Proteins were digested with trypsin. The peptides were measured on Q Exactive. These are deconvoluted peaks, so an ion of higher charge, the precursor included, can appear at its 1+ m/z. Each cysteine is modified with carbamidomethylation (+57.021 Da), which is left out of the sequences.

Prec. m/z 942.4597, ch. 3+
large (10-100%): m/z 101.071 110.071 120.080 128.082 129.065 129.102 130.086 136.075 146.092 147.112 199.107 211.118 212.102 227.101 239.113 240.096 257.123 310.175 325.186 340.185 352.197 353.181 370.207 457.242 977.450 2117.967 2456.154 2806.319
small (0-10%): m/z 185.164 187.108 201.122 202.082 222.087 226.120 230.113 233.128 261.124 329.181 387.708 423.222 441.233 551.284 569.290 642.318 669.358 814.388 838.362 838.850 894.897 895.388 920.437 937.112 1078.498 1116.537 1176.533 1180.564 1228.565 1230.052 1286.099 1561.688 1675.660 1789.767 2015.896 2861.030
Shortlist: {"QQIPELTQVIDETDHTYTANAFYK": "90%"}
PTMs: none
Elemental formula: C126H189N31O43
Precursor mass error: +0.6 ppm
Bond coverage: 8 of 23
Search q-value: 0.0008
Measured neutral mass: 2824.357 Da
Residues the ladder does not order: P4-V9, D11-A19, N20-A21
Peak annotations:
257.123 b2
239.113 b2-H2O
227.101 int. PE
240.096 b2-NH3
2456.154 y21
370.207 b3
352.197 b3-H2O
340.185 int. IPE
136.075 imm(Y)
120.080 imm(F)
129.102 y1-H2O
310.175 y2
147.112 y1
199.107 int. PE-CO
110.071 imm(H)
101.071 a1
212.102 int. TQ-H2O
130.086 y1-NH3
457.242 y3
353.181 b3-NH3
1228.565 y21^2+
569.290 int. PELTQ
329.181 int. TQV
642.318 y5
230.113 int. TQ
441.233 int. PELT
894.897 y15^2+
838.362 y14^2+